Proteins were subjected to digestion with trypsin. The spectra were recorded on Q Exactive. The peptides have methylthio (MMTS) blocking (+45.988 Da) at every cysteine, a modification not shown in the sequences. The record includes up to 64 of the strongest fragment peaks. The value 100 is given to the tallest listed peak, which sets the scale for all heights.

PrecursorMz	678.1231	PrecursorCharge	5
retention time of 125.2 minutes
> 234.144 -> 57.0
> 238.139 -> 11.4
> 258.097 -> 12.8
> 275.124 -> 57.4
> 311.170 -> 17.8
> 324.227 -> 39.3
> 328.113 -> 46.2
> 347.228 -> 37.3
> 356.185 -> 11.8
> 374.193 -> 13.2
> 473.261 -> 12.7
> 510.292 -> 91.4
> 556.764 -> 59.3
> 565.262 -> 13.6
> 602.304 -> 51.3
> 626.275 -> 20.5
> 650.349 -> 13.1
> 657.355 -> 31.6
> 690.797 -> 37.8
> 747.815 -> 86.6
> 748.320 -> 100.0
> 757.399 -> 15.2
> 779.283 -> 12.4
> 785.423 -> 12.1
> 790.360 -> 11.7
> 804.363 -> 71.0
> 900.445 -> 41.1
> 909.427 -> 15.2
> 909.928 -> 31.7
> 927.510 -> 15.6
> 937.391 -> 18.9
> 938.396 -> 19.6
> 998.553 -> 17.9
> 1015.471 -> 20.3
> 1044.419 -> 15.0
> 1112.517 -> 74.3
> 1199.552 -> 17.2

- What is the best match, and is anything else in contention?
  HHVVEPHDANDENLPLLADASPDDQFYISK - 99%

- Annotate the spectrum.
  y2 234.144
b2 275.124
LPL internal 324.227
PDD internal 328.113
y3 347.228
b3-H2O 356.185
b3 374.193
b4 473.261
y4 510.292
y9++ 556.764
b5 602.304
b11++ 626.275
y5 657.355
b12++ 690.797
b13++ 747.815
b13++ M+1 748.320
y6 785.423
b14++ 804.363
y7 900.445
b16++ 909.427
b16++ M+1 909.928
y8 1015.471
y9 1112.517
y10 1199.552

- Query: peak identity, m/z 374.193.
  The identity of the m/z 374.193 peak is b3: the first 3 residues (HHV), charge 1+.